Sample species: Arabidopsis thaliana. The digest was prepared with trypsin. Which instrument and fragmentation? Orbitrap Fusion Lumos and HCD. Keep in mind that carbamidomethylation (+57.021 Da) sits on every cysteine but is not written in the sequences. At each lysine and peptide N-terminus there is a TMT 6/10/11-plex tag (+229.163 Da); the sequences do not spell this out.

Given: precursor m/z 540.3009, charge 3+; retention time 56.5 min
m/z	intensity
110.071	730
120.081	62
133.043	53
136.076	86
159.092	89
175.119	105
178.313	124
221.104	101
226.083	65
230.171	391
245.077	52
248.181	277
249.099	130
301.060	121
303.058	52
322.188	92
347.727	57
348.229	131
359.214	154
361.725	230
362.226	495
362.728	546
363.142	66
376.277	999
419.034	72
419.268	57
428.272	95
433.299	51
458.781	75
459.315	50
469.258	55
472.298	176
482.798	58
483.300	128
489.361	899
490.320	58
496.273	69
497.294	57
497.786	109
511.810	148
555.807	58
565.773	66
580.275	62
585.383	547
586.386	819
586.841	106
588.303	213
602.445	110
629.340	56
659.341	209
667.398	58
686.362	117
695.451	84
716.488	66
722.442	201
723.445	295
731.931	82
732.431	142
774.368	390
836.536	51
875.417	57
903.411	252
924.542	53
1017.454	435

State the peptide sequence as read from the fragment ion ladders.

The precursor's neutral mass is 1617.881 Da, given m/z 540.3009 and charge 3+.

In the y series, reading runs from the C-terminus and begins at water plus a proton (19.018):
y1 376.277: +357.259 = K(+229.16)
y2 489.361: +113.084 = L/I
y3 602.445: +113.084 = L/I
y4 716.488: +114.043 = N
The whole peptide (MH+) lies 902.40 above the last y ion, matching residues left unassigned

Take a proton (1.007) as the start and read the b series from the N-terminus:
b2 428.272: +427.265 = a gap that could be P + T, after taking off the terminal +229.16
b3 588.303: +160.031 = C(+57.02)
b4 659.341: +71.038 = A
b5 774.368: +115.027 = D
b6 903.411: +129.043 = E
b7 1017.454: +114.043 = N
The whole peptide (MH+ - H2O) lies 583.42 above the last b ion, matching residues left unassigned

Together the steps give {427.265}CADENLLK, with each open stretch written as its mass. Read L as L or I.

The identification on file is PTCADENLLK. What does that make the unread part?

427.265: [TMT6plex]-PT, 427.263 by calculation
The peptide's calculated mass is 1617.880 Da.

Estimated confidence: confident, 99%
Fragment annotation: 133.04 -> C(cam) immonium, 230.17 -> tag ion, 376.28 -> y1, 428.27 -> b2, 489.36 -> y2, 588.30 -> b3, 602.45 -> y3, 659.34 -> b4, 716.49 -> y4, 774.37 -> b5, 875.42 -> a6, 903.41 -> b6, 1017.45 -> b7